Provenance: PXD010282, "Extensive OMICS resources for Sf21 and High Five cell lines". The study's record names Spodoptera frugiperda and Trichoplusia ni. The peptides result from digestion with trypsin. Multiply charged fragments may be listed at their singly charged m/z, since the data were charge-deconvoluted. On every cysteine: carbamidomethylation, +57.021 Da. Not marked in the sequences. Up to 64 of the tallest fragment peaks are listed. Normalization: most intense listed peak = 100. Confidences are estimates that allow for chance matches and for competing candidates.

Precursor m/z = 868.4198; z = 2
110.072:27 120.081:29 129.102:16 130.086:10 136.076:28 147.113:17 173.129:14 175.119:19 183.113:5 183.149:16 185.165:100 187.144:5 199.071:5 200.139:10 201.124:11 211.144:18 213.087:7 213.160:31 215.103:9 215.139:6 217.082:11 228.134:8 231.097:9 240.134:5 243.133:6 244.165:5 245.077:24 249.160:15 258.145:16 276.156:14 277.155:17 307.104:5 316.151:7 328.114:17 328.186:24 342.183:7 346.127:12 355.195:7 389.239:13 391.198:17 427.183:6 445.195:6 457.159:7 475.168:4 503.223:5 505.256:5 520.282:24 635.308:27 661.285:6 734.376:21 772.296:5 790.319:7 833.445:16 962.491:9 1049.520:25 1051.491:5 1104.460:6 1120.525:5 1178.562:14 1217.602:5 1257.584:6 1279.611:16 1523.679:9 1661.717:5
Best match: LVDETESEVVDMIEK - 0.99
Modified residues: none; Explained intensity: 61%; Cleavages seen: 13 of 14; Peptide ends: one end was not made by the enzyme
Assignments: y1 147.113 | y2 276.156 | y3 389.239 | y4 520.282 | y5 635.308 | y6 734.376 | y7 833.445 | y8 962.491 | y9 1049.520 | y10 1178.562 | y11 1279.611 | y13 1523.679 | b2 213.160 | b3 328.186 | y1-H2O 129.102 | y1-NH3 130.086 | y2-H2O 258.145 | a2 185.165 | int. ES-H2O 199.071 | int. ET-H2O 213.087 | int. VD 215.103 | int. IE-CO 215.139 | int. ES 217.082 | int. ET 231.097 | int. IE 243.133 | int. DE 245.077 | int. SEV 316.151 | int. DET-H2O 328.114 | int. DET 346.127 | int. VDET 445.195 | int. DETE 475.168